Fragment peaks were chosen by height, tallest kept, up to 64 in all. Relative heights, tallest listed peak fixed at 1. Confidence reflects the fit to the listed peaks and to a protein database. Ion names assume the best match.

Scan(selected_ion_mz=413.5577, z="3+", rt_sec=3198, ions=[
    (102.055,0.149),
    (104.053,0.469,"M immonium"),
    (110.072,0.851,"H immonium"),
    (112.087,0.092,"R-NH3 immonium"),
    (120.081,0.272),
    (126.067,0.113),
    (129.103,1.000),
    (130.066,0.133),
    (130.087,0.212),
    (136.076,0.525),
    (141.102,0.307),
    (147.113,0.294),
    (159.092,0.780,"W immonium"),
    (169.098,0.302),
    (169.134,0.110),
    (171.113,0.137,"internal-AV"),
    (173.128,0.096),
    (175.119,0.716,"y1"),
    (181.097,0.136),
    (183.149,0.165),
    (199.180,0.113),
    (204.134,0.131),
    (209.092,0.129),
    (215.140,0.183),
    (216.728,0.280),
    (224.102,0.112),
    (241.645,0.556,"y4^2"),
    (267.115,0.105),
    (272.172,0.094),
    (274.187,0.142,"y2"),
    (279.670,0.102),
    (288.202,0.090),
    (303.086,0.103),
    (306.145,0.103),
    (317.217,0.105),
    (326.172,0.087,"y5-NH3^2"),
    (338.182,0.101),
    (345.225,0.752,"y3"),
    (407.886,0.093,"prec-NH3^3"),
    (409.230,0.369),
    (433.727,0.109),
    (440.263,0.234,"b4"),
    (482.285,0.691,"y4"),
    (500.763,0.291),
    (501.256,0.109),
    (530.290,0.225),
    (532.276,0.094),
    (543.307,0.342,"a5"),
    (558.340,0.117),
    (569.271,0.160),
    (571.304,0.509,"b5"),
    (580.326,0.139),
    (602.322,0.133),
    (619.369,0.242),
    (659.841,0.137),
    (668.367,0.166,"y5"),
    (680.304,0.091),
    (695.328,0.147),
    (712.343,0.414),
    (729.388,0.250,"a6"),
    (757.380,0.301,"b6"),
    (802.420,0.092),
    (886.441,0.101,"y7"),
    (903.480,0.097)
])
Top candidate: RPVSMWHAVR
Assignment confidence: firm
Precursor mass error: +0.8 ppm; Backbone bonds with an ion: 7 of 9; Protein match: Synaptotagmin-12 (SYT12, Q8IV01); Species: Homo sapiens; Neutral mass: 1237.651 Da; Order not shown by the fragments: R1-V3

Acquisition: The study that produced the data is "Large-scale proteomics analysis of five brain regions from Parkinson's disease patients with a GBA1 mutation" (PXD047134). Source species: Homo sapiens. Tissue lysed in 5% SDS, S-Trap digestion with trypsin, nanoUPLC C18 (T3 HSS) 150 min gradient, Q Exactive HFX, data-dependent acquisition Top20. Recorded for this sample: material: brain tissue; clinical group: idiopathic Parkinson's disease. Proteolytic enzyme: trypsin. MS2 fragmentation method: HCD.